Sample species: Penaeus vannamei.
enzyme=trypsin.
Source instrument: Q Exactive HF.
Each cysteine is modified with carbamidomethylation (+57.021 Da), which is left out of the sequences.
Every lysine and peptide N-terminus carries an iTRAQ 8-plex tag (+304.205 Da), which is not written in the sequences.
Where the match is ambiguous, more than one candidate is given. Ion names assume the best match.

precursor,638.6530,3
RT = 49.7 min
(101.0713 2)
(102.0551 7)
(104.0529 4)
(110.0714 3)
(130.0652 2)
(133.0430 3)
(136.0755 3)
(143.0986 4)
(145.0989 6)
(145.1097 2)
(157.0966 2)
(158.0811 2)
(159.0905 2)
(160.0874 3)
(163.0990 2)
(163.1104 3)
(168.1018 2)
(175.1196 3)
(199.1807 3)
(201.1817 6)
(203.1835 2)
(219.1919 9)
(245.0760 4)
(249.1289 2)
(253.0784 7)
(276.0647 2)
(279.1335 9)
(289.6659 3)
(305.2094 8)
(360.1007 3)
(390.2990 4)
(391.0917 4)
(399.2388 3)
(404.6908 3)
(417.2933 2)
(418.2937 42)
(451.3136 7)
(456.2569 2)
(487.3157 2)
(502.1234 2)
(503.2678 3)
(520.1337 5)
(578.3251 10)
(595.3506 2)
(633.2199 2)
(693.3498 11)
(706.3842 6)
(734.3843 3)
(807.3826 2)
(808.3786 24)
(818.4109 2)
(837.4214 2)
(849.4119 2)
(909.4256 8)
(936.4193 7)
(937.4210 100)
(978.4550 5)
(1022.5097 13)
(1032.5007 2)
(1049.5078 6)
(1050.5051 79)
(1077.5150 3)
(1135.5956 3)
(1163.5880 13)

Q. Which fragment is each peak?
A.
101.07: immonium Q
102.06: immonium E
104.05: immonium M
133.04: immonium C(cam)
136.08: immonium Y
279.13: y2
305.21: whole tag
390.30: a1
418.29: b1
578.33: b2
706.38: b3
734.38: y6
818.41: b11++
837.42: b4
849.41: y7
978.46: y8
1077.52: y9

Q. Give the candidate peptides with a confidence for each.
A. LCQMVEDGRLEPY
Match probability: 99%

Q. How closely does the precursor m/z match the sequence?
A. The theoretical value, m/z 638.6516, yields a relative error of +2.2 ppm.

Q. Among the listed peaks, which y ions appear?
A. y2, y6, y7, y8 and y9.

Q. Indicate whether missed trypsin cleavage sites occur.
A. Number missed: 1, directly after R9.